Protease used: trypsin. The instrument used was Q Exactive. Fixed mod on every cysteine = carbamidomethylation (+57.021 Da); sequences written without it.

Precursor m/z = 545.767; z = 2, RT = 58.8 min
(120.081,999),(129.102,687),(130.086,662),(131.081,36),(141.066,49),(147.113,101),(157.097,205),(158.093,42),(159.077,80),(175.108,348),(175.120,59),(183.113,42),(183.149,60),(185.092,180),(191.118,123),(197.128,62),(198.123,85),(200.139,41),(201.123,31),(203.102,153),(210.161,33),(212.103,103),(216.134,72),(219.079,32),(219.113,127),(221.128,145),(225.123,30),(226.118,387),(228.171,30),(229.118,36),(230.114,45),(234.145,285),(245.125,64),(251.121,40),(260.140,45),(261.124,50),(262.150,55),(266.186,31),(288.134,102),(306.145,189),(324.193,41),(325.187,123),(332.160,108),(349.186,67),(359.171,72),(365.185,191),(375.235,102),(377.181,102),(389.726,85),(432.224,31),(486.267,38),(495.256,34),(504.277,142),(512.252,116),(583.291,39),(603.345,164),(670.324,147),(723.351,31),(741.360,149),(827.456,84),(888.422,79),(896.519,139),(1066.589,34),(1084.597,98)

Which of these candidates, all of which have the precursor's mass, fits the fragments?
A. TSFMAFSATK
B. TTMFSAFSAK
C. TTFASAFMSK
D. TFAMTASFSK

C
The number of matched b and y ions is 1 for A, 4 for B, 9 for C and 2 for D.

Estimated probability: 99%
Peak identities: 120.081 is imm. F; 129.102 is y1-H2O; 130.086 is y1-NH3; 175.108 is a2; 234.145 is y2; 365.185 is y3; 306.145 is int(FAS); 185.092 is b2-H2O; 203.102 is b2; 741.360 is y7; 670.324 is y6; 219.113 is int(FA); 191.118 is int(FA-CO); 512.252 is y4; 332.160 is b3-H2O; 212.103 is int(ASA-H2O); 377.181 is int(FASA); 288.134 is int(FAS-H2O); 147.113 is y1; 159.077 is int(AS); 888.422 is y8; 216.134 is y2-H2O; 141.066 is int(AS-H2O); 230.114 is int(ASA); 583.291 is y5; 131.081 is int(AS-CO); 219.079 is int(MS); 723.351 is y7-H2O